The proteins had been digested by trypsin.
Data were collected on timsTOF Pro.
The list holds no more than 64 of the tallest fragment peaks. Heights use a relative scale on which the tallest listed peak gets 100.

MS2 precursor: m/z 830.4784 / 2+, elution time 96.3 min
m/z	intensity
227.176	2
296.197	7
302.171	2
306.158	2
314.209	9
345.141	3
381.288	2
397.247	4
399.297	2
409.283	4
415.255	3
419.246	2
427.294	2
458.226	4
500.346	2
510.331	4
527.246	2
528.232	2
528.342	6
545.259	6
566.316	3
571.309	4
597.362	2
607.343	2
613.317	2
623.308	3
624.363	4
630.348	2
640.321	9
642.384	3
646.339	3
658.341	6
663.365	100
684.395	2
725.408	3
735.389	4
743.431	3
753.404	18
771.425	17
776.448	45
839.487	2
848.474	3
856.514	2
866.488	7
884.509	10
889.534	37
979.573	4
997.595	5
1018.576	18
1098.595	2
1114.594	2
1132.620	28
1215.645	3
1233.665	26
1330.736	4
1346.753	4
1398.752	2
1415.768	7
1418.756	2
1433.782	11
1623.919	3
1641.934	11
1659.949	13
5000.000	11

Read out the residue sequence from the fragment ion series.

Precursor m/z 830.4784, charge 2+, neutral mass 1658.942 Da.

y series read C-terminus first; origin at water plus a proton (19.018):
y2 306.158: +287.140 = maybe M + R, or T + W; order not shown
y3 419.246: +113.088 = L/I
y4 566.316: +147.070 = F
y5 663.365: +97.049 = P
y6 776.448: +113.083 = L/I
y7 889.534: +113.086 = L/I
y8 1018.576: +129.042 = E
y9 1132.620: +114.044 = N
y10 1233.665: +101.045 = T
y11 1346.753: +113.088 = L/I
y12 1433.782: +87.029 = S
Subtract the last y ion from the whole peptide (MH+): 226.17 = tentatively L/I + L/I

b series, reading in from the N-terminus, initial value a proton (1.007):
b2 227.176: +226.169 = tentatively L/I + L/I
b3 314.209: +87.033 = S
b4 427.294: +113.085 = L/I
b5 528.342: +101.048 = T
b6 642.384: +114.042 = N
b7 771.425: +129.041 = E
b8 884.509: +113.084 = L/I
b9 997.595: +113.086 = L/I

Partial sequence: (226.169 Da)SLTNELLPFL(287.140 Da). L stands for leucine or isoleucine, which have the same mass.

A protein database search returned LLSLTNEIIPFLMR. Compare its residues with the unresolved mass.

Gap 226.169 -> LL (226.168)
Gap 287.140 -> MR (287.142)
Whole peptide: calculated 1658.943 Da, measured 1658.942.

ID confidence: 99%
Annotation:
y5	663.365
y6	776.448
y7	889.534
y9	1132.620
y10	1233.665
y8	1018.576
b7	771.425
precursor	1659.949
y12	1433.782
b8	884.509
b3	314.209
b3-H2O	296.197
y12-H2O	1415.768
b5	528.342
b9	997.595
y11	1346.753
b4-H2O	409.283
b9-H2O	979.573
LTNE internal	458.226
b5-H2O	510.331
y5-NH3	646.339
b6	642.384
LSLT internal	415.255
y10-H2O	1215.645
a7	743.431
y4	566.316
TNE internal	345.141
y3	419.246
b2	227.176
a4	399.297
b4	427.294
a8	856.514
y2	306.158
a5	500.346
SLT internal	302.171